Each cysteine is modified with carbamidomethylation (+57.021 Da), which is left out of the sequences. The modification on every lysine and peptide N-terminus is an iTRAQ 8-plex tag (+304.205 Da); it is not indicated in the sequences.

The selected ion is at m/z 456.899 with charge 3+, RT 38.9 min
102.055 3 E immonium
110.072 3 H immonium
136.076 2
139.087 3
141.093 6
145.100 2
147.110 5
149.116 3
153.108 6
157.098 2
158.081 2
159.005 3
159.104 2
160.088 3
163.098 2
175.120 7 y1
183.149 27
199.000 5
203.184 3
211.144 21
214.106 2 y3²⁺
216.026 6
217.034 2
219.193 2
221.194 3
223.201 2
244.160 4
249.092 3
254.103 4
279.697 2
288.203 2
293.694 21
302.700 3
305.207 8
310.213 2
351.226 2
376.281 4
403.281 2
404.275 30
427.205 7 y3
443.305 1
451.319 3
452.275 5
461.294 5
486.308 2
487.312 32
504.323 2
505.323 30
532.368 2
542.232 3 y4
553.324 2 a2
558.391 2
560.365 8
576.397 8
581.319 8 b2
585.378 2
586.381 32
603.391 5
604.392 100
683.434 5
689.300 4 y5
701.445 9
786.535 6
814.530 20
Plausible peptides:
  FEVFDHDR (90%)
PTMs: only the fixed ones
Calculated mass: 1367.6777 Da
Explained intensity: 7%
Bonds covered: 5 of 7
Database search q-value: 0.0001
Protein match: C2 domain-containing protein (C7M84_014103, A0A3R7QHP3)
Taxon: Penaeus vannamei
Precursor neutral mass: 1367.675 Da
Stretches of unproven order: F1-E2, H6-D7

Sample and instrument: The sample was sourced from Penaeus vannamei. The sample: material: hepatopancreas; treatment: white spot syndrome virus infection; time: 12 h post infection. Proteins were cut into peptides with trypsin. The mass spectrometer used for acquisition was Q Exactive HF.